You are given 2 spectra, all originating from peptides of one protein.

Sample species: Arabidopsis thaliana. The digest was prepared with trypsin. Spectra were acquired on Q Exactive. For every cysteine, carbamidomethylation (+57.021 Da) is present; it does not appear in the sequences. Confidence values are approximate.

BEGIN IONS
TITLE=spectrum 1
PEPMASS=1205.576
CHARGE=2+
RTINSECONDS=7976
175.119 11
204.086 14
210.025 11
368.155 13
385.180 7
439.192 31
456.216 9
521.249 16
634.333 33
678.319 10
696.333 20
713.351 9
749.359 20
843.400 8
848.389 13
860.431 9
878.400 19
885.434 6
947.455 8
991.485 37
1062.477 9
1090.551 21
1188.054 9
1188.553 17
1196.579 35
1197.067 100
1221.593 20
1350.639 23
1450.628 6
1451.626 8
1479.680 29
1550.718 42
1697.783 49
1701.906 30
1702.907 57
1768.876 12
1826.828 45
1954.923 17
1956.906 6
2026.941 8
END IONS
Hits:
- QAANAKEFAEEMVLEDISMQR	0.99
Interpreted peaks:
* 175.119 = y1+
* 368.155 = b4-NH3+
* 385.180 = b4+
* 439.192 = b5-NH3+
* 456.216 = b5+
* 521.249 = y4+
* 634.333 = y5+
* 696.333 = b7-NH3+
* 713.351 = b7+
* 749.359 = y6+
* 843.400 = b8-NH3+
* 860.431 = b8+
* 878.400 = y7+
* 991.485 = y8+
* 1090.551 = y9+
* 1197.067 = prec-NH3++
* 1221.593 = y10+
* 1350.639 = y11+
* 1479.680 = y12+
* 1550.718 = y13+
* 1697.783 = y14+
* 1826.828 = y15+
* 1954.923 = y16+

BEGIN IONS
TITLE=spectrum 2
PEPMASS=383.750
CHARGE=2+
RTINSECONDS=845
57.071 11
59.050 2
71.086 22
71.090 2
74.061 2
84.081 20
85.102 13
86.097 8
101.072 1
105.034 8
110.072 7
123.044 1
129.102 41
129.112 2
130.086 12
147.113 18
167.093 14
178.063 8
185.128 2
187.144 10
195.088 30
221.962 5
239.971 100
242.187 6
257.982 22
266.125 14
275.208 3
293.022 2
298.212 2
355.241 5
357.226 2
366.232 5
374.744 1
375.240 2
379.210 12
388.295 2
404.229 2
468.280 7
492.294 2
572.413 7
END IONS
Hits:
- GHALLKK	0.99
Interpreted peaks:
* 84.081 = imm(K-NH3)
* 86.097 = imm(L/I)
* 110.072 = imm(H)
* 129.102 = y1-H2O+
* 130.086 = y1-NH3+
* 147.113 = y1+
* 167.093 = a2+
* 195.088 = b2+
* 266.125 = b3+
* 275.208 = y2+
* 298.212 = ALL internal
* 355.241 = y6++
* 374.744 = prec-H2O++
* 375.240 = prec-NH3++
* 379.210 = b4+
* 388.295 = y3+
* 492.294 = b5+
* 572.413 = y5+

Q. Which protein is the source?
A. V-type proton ATPase subunit D (VHA-D, Q9XGM1).

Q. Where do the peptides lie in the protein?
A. GHALLKK (30-36), QAANAKEFAEEMVLEDISMQR (218-238).

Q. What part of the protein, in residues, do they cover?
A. The covered part amounts to 28 of 261 residues (11%).